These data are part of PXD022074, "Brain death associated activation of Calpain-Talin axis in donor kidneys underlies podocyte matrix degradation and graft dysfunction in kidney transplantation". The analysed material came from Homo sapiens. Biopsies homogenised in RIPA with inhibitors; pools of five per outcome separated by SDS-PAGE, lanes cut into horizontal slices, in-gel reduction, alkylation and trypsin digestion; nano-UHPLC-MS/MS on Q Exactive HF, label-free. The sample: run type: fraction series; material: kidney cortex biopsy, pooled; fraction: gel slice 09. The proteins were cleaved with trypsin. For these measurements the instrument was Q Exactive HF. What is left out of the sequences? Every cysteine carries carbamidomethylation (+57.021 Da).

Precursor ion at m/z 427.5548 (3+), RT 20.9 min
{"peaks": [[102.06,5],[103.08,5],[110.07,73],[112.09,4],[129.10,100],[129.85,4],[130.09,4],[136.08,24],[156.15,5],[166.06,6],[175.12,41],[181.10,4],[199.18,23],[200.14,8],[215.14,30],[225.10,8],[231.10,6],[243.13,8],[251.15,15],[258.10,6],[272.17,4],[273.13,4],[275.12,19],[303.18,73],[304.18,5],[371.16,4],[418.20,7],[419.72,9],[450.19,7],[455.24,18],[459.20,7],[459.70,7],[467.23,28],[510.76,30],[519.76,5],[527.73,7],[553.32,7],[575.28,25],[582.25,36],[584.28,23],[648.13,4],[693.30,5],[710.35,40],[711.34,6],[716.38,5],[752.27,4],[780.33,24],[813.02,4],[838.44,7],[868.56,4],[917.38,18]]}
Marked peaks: 175.12 -> y1+ | 710.35 -> y5+ | 582.25 -> y4+ | 215.14 -> a2+ | 510.76 -> y8-H2O++ | 467.23 -> y3+ | 575.28 -> y9-H2O++ | 136.08 -> immonium Y | 584.28 -> y9++ | 455.24 -> y7++ | 419.72 -> y6++ | 200.14 -> internal-AK | 243.13 -> b2+ | 838.44 -> y6+ | 450.19 -> y3-NH3+ | 519.76 -> y8++ | 102.06 -> immonium E | 112.09 -> immonium R-NH3
Candidate sequences:
1. LEEAKKDYER: 0.99
Modifications: none | Mass error: +1.4 ppm | Explained intensity: 42% | Backbone bonds with an ion: 8 of 9 | Order not fixed by the main ion series: Y8-E9
Probably co-isolated: IIHHSGSMDQR/3 at m/z 427.54, with 303.18 -> y2+ | 418.20 -> y3+ | 693.30 -> y6+ | 780.33 -> y7+ | 917.38 -> y8+